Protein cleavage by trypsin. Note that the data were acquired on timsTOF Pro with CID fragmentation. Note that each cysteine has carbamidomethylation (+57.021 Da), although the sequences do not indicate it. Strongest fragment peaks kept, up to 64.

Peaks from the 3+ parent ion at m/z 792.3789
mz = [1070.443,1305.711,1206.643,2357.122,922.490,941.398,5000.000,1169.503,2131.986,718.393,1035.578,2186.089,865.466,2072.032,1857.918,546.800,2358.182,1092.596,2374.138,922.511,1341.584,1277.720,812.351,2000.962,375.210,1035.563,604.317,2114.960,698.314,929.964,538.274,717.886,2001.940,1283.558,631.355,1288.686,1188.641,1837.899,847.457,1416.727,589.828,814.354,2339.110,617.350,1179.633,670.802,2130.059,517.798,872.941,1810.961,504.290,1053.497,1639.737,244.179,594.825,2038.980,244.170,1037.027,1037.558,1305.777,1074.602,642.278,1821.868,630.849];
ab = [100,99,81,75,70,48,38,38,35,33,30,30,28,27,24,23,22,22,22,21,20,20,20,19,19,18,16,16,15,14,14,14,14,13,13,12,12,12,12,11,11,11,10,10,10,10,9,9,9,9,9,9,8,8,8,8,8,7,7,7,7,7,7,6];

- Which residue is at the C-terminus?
  K, that is, lysine.

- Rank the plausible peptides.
  LRFEATFGLGNVEENCYMPK
Certainty: 99%
Close rivals: nothing close

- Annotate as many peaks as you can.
  y2 (244.170); y3 (375.210); y4 (538.274); b10(2+) (546.800); b11-H2O(2+) (594.825); b5 (617.350); y10(2+) (642.278); y11(2+) (670.802); y5 (698.314); b13(2+) (717.886); b6 (718.393); y6 (812.351); b7-H2O (847.457); b7 (865.466); b8 (922.490); y7 (941.398); b9 (1035.563); y18(2+) (1053.497); y8 (1070.443); b10-H2O (1074.602); b10 (1092.596); y9 (1169.503); b11-H2O (1188.641); b11 (1206.643); a12 (1277.720); y10 (1283.558); b12-NH3 (1288.686); b12 (1305.711); b13-H2O (1416.727); y14-H2O (1639.737); b16 (1837.899); b17 (2000.962); b18-NH3 (2114.960); b18 (2131.986)